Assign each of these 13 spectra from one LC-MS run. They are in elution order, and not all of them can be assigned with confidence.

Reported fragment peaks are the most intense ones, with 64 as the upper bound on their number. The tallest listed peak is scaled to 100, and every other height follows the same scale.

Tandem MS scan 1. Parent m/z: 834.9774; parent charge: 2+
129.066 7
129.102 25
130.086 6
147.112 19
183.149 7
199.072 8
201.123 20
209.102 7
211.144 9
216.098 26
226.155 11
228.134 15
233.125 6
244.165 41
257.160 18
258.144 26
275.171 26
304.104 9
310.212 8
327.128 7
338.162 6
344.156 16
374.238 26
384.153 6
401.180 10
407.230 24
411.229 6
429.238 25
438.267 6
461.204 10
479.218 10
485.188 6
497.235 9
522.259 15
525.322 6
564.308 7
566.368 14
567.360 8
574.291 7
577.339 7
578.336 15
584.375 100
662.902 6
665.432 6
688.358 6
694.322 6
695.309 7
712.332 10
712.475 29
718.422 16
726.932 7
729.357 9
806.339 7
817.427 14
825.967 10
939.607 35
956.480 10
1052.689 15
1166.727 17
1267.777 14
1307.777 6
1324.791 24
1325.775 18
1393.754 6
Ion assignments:
147.11 y1 +K
275.17 y2 +Q
374.24 y3 +V
584.38 y5 +PI
712.48 y6 +K
939.61 y8 +NL
1052.69 y9 +I
1166.73 y10 +N
1267.78 y11 +T
1324.79 y12 +G
662.90 y12^2+
726.93 y13^2+ +Q
216.10 b2 +TN
344.16 b3 +Q
401.18 b4 +G
729.36 b7 +TNI
956.48 b9 +NL
1393.75 b13
129.10 y1-H2O
130.09 y1-NH3
257.16 y2-H2O
258.14 y2-NH3
567.36 y5-NH3
1307.78 y12-NH3
718.42 y13-NH3^2+
199.07 b2-NH3
327.13 b3-NH3
384.15 b4-NH3
712.33 b7-NH3
825.97 prec-NH3^2+
183.15 internal PI-CO
211.14 internal PI
226.16 internal KP
228.13 internal NI
310.21 internal PIV
Sequence: TNQGTNINLKPIVQK as its M+1 isotope [0.99]
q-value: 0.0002
Residues the ladder does not order: T1-N2, N8-L9, P11-I12

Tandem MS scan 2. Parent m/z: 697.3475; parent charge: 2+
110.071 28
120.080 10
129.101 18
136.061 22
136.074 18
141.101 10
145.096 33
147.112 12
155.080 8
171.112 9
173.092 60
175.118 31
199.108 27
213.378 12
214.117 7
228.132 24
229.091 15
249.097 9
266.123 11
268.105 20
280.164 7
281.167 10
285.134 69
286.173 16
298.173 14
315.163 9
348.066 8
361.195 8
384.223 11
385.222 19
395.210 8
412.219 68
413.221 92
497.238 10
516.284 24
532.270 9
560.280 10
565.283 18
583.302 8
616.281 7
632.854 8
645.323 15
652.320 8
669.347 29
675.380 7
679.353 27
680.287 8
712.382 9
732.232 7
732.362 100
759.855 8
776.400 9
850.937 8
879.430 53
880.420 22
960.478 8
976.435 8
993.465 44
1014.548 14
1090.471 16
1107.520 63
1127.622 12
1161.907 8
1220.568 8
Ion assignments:
175.12 y1 +R
516.28 y4 +NNI
645.32 y5 +E
732.36 y6 +S
879.43 y7 +F
993.47 y8 +N
497.24 y8^2+
1107.52 y9 +N
173.09 b2 +TA
286.17 b3 +I
385.22 y3-NH3
976.44 y8-NH3
1090.47 y9-NH3
155.08 b2-H2O
145.10 a2
120.08 imm F
Sequence: TAINNFSENNIR as its M+1 isotope [0.99]
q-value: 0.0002
Residues the ladder does not order: T1-A2, N9-I11

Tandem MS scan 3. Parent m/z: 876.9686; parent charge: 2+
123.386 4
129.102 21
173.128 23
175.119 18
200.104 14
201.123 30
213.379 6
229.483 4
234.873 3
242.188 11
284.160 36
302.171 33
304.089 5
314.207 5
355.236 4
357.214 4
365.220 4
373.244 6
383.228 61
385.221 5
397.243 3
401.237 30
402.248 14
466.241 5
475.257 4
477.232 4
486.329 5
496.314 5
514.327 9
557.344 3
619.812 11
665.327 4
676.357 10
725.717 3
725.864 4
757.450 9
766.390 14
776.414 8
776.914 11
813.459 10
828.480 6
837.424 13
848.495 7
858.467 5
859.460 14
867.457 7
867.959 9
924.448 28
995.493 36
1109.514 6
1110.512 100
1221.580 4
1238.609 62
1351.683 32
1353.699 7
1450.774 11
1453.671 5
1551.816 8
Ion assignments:
175.12 y1 +R
466.24 y4 +YGA
665.33 y6 +AQ
766.39 y7 +T
837.42 y8 +A
924.45 y9 +S
995.49 y10 +A
1110.51 y11 +D
1238.61 y12 +K
619.81 y12^2+
1351.68 y13 +L
676.36 y13^2+
1450.77 y14 +V
1551.82 y15 +T
776.41 y15^2+
201.12 b2 +SI
302.17 b3 +T
401.24 b4 +V
514.33 b5 +L
757.45 b7 +KD
828.48 b8 +A
1221.58 y12-NH3
284.16 b3-H2O
383.23 b4-H2O
496.31 b5-H2O
173.13 a2
373.24 a4
486.33 a5
867.46 prec-H2O^2+
867.96 prec-NH3^2+
200.10 internal AQ
242.19 internal LK
314.21 internal ITV
357.21 internal LKD
776.91 y15^2+ 13C
Sequence: SITVLKDASATAQYGAR as its M+1 isotope [0.99]
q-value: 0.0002
Residues the ladder does not order: S1-I2, A12-Q13, Y14-A16

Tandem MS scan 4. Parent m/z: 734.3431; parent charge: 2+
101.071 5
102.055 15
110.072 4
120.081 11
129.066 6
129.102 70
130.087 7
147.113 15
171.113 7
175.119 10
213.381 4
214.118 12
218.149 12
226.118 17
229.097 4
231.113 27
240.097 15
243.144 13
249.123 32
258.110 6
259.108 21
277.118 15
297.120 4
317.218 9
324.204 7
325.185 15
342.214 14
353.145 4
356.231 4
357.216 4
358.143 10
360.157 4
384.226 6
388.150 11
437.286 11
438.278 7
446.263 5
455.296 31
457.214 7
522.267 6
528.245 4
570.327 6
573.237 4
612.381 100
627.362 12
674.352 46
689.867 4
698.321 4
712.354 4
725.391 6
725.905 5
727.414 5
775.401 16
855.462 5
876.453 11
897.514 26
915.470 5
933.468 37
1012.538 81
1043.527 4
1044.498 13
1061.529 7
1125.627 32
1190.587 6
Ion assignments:
147.11 y1 +K
218.15 y2 +A
317.22 y3 +V
446.26 y4 +E
674.35 y6 +PM
775.40 y7 +T
876.45 y8 +T
933.47 y9 +G
1061.53 y10 +Q
277.12 b2 +EF
129.10 y1-H2O
130.09 y1-NH3
1043.53 y10-H2O
1044.50 y10-NH3
522.27 y10-H2O^2+
259.11 b2-H2O
388.15 b3-H2O
102.06 a1
249.12 a2
358.14 internal PME
360.16 internal MEV
457.21 internal PMEV
528.25 internal PMEVA
101.07 imm Q
120.08 imm F
Sequence: EFEQGTTPMEVAK as its M+1 isotope [0.99]
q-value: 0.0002
Residues the ladder does not order: E1-F2, P8-M9

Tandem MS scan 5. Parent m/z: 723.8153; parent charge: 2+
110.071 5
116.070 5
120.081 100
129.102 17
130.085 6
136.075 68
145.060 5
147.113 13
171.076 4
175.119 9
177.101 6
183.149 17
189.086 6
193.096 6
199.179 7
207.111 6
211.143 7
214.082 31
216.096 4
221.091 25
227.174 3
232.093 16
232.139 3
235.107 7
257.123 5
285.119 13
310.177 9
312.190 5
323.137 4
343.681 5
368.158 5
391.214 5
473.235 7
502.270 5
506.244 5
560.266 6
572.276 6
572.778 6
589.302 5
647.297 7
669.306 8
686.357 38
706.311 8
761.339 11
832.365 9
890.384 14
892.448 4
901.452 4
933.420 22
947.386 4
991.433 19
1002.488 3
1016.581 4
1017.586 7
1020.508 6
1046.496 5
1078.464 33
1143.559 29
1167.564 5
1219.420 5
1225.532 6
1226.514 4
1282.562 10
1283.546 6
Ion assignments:
147.11 y1 +K
310.18 y2 +Y
473.24 y3 +Y
560.27 y4 +S
647.30 y5 +S
761.34 y6 +N
890.38 y7 +E
991.43 y8 +T
1078.46 y9 +S
1225.53 y10 +F
1282.56 y11 +G
221.09 b2 +YG
368.16 b3 +F
129.10 y1-H2O
130.09 y1-NH3
193.10 a2
171.08 internal ST-H2O
189.09 internal ST
207.11 internal FS-CO
235.11 internal FS
120.08 imm F
136.08 imm Y
Sequence: YGFSTENSSYYK as its M+1 isotope [0.99]
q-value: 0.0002
Residues the ladder does not order: none

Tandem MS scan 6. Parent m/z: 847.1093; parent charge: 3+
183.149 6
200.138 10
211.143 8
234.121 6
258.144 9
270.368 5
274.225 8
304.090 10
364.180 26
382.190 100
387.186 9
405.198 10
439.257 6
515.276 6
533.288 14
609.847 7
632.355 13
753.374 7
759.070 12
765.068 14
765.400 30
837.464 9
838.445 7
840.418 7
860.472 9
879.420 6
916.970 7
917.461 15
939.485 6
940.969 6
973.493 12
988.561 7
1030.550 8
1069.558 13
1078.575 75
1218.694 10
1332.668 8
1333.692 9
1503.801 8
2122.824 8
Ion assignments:
405.20 y3 +EEK
533.29 y4 +K
632.36 y5 +V
860.47 y7 +EV
988.56 y8 +K
916.97 y16^2+
973.49 y17^2+ +I
1078.58 y19^2+ +PI
765.07 y20^3+ +H
382.19 b3 +MLH
258.14 y2-H2O
387.19 y3-H2O
515.28 y4-H2O
1069.56 y19-H2O^2+
364.18 b3-H2O
183.15 internal PI-CO
211.14 internal PI
439.26 internal PIID
765.40 y20^3+ 13C
Sequence: MLHPIIDQSGIDTQKEVVKEEK as its M+2 isotope [0.60]; or MLHPIIDQSGIDTQ(+0.98)KEVVKEEK as its M+1 isotope [0.30]
Either deamidation, or the instrument picked a heavier isotope.

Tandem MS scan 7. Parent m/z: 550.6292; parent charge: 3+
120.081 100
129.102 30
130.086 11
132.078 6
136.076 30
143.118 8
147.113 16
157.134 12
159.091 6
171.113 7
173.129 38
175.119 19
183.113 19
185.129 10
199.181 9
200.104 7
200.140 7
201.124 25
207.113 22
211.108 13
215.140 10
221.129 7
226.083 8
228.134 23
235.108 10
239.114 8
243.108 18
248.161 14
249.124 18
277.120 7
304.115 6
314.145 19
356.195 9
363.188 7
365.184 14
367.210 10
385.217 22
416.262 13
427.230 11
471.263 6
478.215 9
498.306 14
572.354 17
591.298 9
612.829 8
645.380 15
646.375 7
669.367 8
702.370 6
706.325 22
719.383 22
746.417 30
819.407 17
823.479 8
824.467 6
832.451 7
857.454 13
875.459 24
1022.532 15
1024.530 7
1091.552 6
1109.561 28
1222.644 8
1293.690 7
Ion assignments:
147.11 y1 +K
248.16 y2 +T
385.22 y3 +H
498.31 y4 +L
645.38 y5 +F
746.42 y6 +T
875.46 y7 +E
1022.53 y8 +F
1109.56 y9 +S
1222.64 y10 +I
1293.69 y11 +A
228.13 b2 +LN
356.20 b3 +Q
427.23 b4 +A
129.10 y1-H2O
130.09 y1-NH3
367.21 y3-H2O
857.45 y7-H2O
1091.55 y9-H2O
702.37 y12-H2O^2+
211.11 b2-NH3
200.14 a2
157.13 internal AI-CO
173.13 internal IS-CO
183.11 internal IS-H2O
185.13 internal AI
200.10 internal QA
201.12 internal IS
207.11 internal SF-CO
221.13 internal TF-CO
235.11 internal SF
239.11 internal HT
243.11 internal NQ
249.12 internal TF
277.12 internal FE
314.15 internal NQA
120.08 imm F
Sequence: LNQAISFETFLHTK as its M+1 isotope [0.99]
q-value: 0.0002
Residues the ladder does not order: L1-N2

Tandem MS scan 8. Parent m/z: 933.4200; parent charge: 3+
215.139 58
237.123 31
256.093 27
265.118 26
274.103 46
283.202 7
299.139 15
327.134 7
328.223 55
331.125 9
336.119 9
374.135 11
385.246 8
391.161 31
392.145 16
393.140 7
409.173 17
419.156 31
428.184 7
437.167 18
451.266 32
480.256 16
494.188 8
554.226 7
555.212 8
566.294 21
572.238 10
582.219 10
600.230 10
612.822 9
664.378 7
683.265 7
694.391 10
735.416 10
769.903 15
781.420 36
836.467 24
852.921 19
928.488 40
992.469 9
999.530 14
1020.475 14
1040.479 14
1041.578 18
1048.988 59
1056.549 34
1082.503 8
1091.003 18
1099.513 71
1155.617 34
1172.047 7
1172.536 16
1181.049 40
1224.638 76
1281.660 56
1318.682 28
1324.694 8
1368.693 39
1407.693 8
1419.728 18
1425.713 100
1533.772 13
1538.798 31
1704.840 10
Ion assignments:
451.27 y3 +YLR
566.29 y4 +D
694.39 y5 +K
781.42 y6 +S
928.49 y7 +F
1041.58 y8 +L
1155.62 y9 +N
1318.68 y10 +Y
1419.73 y11 +T
1533.77 y12 +N
1704.84 y14 +GN
852.92 y14^2+
1020.48 y17^2+ +GDY
1048.99 y18^2+ +G
1099.51 y19^2+ +T
1181.05 y20^2+ +Y
274.10 b3 +GDT
437.17 b4 +Y
600.23 b5 +Y
1040.48 y18-NH3^2+
1091.00 y19-NH3^2+
1172.05 y20-H2O^2+
1172.54 y20-NH3^2+
256.09 b3-H2O
419.16 b4-H2O
582.22 b5-H2O
683.27 b6-H2O
409.17 a4
572.24 a5
237.12 internal TY-CO
265.12 internal TY
299.14 internal YY-CO
327.13 internal YY
331.13 internal TGGD
336.12 internal GDY
393.14 internal GGDY
428.18 internal TYY
Sequence: GDTYYTGGDYGNNTYNLFSKDYLR as its M+1 isotope [0.50]; or GDTYYTGGDYGNNTYNLFSKDYIR as its M+1 isotope [0.50]
The I/L forms fit the peaks equally well.

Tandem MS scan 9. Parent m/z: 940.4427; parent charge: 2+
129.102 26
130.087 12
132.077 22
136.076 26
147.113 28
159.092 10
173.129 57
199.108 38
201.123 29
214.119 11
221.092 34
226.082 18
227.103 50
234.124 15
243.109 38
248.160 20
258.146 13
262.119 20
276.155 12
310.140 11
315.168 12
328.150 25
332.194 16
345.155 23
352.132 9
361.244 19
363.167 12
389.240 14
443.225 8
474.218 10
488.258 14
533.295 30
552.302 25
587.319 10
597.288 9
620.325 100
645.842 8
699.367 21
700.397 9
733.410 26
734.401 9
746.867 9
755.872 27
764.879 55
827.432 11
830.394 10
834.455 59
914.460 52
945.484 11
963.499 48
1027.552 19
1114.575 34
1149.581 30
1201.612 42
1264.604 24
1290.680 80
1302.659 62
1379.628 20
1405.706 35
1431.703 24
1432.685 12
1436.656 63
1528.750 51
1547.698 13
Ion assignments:
147.11 y1 +K
248.16 y2 +T
361.24 y3 +L
533.30 y5 +GD
620.33 y6 +S
733.41 y7 +I
834.46 y8 +T
963.50 y9 +E
1149.58 y10 +W
1264.60 y11 +D
1379.63 y12 +D
1436.66 y13 +G
201.12 b2 +SL
315.17 b3 +N
443.23 b4 +Q
129.10 y1-H2O
130.09 y1-NH3
945.48 y9-H2O
1547.70 y14-NH3
173.13 a2
258.15 internal ISG
159.09 imm W
Sequence: SLNQGDDWETISGDLTK as its M+1 isotope [0.99]
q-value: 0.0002
Residues the ladder does not order: S1-L2, G13-D14

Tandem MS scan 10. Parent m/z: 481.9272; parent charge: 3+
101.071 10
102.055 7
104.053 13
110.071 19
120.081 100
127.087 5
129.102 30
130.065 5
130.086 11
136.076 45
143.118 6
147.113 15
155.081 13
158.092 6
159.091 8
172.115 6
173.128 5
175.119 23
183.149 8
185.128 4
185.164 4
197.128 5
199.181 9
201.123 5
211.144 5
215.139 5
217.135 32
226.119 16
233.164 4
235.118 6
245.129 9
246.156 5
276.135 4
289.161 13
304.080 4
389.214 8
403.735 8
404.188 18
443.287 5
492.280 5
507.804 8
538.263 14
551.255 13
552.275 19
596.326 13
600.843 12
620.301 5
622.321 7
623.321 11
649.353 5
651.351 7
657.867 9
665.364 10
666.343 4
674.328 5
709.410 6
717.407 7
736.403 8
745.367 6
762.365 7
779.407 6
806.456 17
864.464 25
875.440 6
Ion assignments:
175.12 y1 +R
246.16 y2 +A
389.21 y3 +E(+14.02)
552.28 y4 +Y
665.36 y5 +L
538.26 b4
651.35 b5 +I
779.41 b6 +Q
158.09 y1-NH3
101.07 imm Q
120.08 imm F
136.08 imm Y
Sequence: KFDFIQLYE(+14.02)AR [0.90]
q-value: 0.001
Residues the ladder does not order: K1-F4

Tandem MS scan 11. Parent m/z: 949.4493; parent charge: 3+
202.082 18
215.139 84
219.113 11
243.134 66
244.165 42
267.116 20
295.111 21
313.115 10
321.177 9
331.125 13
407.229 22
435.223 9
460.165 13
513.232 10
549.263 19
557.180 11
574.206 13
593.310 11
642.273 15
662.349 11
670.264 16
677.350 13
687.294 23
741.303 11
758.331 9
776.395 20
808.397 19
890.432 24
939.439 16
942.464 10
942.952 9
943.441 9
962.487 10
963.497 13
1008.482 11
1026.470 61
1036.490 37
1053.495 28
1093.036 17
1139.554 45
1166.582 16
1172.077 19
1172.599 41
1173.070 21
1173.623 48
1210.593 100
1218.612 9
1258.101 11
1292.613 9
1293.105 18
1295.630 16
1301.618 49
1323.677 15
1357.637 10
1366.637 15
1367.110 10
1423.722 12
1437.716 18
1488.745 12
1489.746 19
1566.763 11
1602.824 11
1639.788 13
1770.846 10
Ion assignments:
321.18 y3 +SSK
435.22 y4 +N
549.26 y5 +N
662.35 y6 +L
776.40 y7 +N
890.43 y8 +N
1053.50 y9 +Y
1166.58 y10 +L
1295.63 y11 +E
1423.72 y12 +K
1639.79 y14 +TD
1770.85 y15 +M
942.46 y16^2+ +L
1036.49 y18^2+ +GM
1093.04 y19^2+ +L
1172.08 y21^2+ +GT
1258.10 y23^2+ +GD
1301.62 y24^2+ +S
243.13 b2 +IE
1292.61 y24-H2O^2+
1293.11 y24-NH3^2+
1357.64 y25-NH3^2+
642.27 b7-H2O
1026.47 b19-NH3^2+
1139.55 b21-H2O^2+
215.14 a2
202.08 internal NS
331.13 internal GDGT
Sequence: IESGDGTLGMLMTDKELYNNLNNSSK as its M+2 isotope [0.99]
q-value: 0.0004
Residues the ladder does not order: I1-E2, G4-D5, G6-T7, G9-M10, T13-D14, S24-K26

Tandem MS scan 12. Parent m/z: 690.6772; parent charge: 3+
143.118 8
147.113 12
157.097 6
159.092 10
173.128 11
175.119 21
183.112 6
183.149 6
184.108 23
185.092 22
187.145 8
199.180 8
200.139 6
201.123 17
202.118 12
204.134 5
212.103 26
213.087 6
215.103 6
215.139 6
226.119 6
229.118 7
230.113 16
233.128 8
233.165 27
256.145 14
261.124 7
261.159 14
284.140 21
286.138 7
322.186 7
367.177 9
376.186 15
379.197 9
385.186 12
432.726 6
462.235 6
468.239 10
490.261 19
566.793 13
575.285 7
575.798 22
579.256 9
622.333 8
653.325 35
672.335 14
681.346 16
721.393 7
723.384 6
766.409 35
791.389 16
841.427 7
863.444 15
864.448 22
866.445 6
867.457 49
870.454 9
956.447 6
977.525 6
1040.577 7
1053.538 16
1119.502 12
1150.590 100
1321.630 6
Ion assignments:
147.11 y1 +K
1321.63 y10
791.39 y12^2+ +PY
261.16 b2 +LF
376.19 b3 +D
233.17 a2
Sequence: LFDIPYYQLEHFN(+0.98)LEK [0.20]; or LFDIPYYQ(+0.98)LEHFNLEK [0.15]
These differ only in where the modification sits.

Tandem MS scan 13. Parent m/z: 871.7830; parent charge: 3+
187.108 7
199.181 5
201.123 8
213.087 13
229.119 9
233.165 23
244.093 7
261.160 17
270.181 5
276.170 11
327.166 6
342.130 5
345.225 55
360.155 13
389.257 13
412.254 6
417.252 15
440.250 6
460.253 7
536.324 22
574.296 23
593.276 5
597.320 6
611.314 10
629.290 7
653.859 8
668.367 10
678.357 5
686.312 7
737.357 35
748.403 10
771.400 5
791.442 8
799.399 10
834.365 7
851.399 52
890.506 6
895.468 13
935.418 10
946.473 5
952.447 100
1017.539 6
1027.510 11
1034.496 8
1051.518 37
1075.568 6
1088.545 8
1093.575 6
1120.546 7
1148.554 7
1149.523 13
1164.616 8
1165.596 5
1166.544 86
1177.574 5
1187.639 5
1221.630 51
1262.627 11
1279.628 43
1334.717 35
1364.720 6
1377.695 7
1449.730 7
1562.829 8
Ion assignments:
345.23 y3 +GLR
460.25 y4 +D
574.30 y5 +N
737.36 y6 +Y
851.40 y7 +N
952.45 y8 +T
1051.52 y9 +V
1166.54 y10 +D
1279.63 y11 +I
1449.73 y13 +GI
276.17 b2 +FK
389.26 b3 +L
536.32 b4 +F
748.40 b6 +PD
895.47 b7 +F
1093.58 b9 +PT
1164.62 b10 +A
1221.63 b11 +G
611.31 b11^2+
1334.72 b12 +I
1562.83 b14 +ID
834.37 y7-NH3
935.42 y8-NH3
1034.50 y9-NH3
1149.52 y10-NH3
1075.57 b9-H2O
201.12 internal VT
213.09 internal PD
229.12 internal ID
233.17 internal LF-CO
261.16 internal LF
327.17 internal PTAG
360.16 internal FPD
440.25 internal PTAGI
629.29 internal PDFPTA
Sequence: FKLFPDFPTAGIIDVTNYNDGLR [0.90]
Residues the ladder does not order: F1-K2, P5-D6, P8-T9, G21-R23

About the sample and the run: Derived from Maribacter sp. MAR_2009_72. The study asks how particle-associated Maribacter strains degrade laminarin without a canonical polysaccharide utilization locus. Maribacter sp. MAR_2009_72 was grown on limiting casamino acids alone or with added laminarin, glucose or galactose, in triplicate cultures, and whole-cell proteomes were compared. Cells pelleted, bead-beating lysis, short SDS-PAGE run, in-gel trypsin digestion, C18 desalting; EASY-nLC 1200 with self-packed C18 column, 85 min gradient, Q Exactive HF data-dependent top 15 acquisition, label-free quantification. Sample conditions: strain: MAR_2009_72 (DSM 29384); material: cells; medium: HaHa_100V with 0.3 g/L casamino acids; treatment: galactose; dose: 2 g/L; time: harvest at OD600 0.25. Protease used: trypsin. How were the spectra acquired? On Q Exactive HF, using HCD.